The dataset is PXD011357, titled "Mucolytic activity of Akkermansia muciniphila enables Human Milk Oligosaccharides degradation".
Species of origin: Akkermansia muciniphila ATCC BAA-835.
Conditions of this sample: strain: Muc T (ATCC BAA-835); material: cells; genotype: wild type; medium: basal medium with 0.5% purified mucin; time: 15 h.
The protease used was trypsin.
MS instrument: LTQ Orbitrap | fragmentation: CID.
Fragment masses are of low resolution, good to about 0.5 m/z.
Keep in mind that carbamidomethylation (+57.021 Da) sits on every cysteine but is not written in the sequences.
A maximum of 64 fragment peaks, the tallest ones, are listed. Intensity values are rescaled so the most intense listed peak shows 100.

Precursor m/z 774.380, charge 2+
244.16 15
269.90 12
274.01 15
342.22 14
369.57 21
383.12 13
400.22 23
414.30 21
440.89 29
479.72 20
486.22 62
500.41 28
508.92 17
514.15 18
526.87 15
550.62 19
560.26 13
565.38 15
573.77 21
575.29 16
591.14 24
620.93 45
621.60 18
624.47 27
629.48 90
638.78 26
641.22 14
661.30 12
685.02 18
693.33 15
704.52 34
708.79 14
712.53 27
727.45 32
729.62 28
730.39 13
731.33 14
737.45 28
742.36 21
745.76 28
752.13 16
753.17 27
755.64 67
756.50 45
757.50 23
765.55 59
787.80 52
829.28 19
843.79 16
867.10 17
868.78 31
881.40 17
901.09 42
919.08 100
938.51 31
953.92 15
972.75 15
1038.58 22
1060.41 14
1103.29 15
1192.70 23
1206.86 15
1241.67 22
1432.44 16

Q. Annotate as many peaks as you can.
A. {"629.48": "y5", "742.36": "y6", "972.75": "y8", "708.79": "y12(2+)", "765.55": "p-H2O(2+)"}

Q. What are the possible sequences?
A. MLAEMETIPEDLR, probability 95%

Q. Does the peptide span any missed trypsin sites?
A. It has none.

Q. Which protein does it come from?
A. Biosynthetic arginine decarboxylase (speA, B2UM33), residues 447 to 459.

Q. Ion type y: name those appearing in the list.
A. y5, y6, y8 and y12.

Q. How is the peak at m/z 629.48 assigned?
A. Ion: y5. m/z: 629.48. Corresponds to the last 5 residues (PEDLR), charge 1+.